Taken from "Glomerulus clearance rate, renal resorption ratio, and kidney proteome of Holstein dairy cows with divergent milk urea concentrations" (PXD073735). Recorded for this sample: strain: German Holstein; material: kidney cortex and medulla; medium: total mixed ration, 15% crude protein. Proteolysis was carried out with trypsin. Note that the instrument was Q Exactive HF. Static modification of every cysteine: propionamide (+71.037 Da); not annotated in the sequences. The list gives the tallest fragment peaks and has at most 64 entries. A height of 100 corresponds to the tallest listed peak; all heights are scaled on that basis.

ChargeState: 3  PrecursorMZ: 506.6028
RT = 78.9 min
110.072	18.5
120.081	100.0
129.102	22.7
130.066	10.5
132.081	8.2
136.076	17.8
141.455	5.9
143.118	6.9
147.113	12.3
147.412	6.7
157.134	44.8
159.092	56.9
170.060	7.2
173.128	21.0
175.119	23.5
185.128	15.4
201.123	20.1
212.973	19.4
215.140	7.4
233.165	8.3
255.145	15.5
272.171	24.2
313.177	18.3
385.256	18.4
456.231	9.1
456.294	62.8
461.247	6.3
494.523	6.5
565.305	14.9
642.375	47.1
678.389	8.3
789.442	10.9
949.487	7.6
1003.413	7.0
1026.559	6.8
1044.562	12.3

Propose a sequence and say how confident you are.
ALGMTPSAFWALPR - high, 99%

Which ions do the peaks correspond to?
175.12 y1
272.17 y2
385.26 y3
456.29 y4
642.38 y5
789.44 y6
1044.56 y9
185.13 b2
255.15 y2-NH3
313.18 y5-NH3 2+
1026.56 y9-H2O
456.23 b5-H2O
157.13 a2
120.08 immonium F
159.09 immonium W

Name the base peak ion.
The ion immonium F gives the peak at m/z 120.081; it corresponds to the immonium ion of phenylalanine.

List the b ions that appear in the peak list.
b2.

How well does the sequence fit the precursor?
Since the calculated m/z is 506.6026, the error works out to +0.3 ppm.

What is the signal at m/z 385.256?
Ion: y3. m/z: 385.256. Corresponds to the last 3 residues (LPR), charge 1+.